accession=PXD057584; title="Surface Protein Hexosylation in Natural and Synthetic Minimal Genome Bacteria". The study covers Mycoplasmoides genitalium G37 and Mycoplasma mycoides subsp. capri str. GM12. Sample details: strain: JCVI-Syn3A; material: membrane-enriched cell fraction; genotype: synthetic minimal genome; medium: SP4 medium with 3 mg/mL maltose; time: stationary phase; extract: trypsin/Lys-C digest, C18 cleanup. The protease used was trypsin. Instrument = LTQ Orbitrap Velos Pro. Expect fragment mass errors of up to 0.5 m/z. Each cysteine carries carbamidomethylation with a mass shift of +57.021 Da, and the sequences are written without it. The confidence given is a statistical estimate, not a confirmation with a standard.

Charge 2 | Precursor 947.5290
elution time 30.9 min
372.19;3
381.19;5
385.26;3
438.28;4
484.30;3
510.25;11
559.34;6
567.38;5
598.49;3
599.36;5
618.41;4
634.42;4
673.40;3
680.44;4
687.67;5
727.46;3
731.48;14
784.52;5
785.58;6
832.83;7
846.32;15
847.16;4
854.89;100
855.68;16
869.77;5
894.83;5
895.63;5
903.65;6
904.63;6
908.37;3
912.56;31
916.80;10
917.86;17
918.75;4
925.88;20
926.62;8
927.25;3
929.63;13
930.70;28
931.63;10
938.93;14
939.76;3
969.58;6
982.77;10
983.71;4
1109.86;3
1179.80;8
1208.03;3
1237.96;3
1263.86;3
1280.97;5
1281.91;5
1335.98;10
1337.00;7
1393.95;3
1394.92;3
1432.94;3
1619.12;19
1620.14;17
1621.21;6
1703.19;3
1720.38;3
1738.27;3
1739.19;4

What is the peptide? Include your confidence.
ADVVVITAGRPQKPGETR, high, 99%

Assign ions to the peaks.
b4 385.26
b5 484.30
y5 559.34
b7-H2O 680.44
y6 687.67
y16^2+ 854.89
y8 912.56
parent-H2O^2+ 938.93
b10 982.77
b10 iso1 983.71
b12 1208.03
y12-NH3 1280.97
b13 1335.98
b13 iso1 1337.00
y13-NH3 1393.95
y13-NH3 iso1 1394.92
b14 1432.94
b16 1619.12
b16 iso1 1620.14
b17-NH3 1703.19

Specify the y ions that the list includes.
y5, y6, y8 and y16.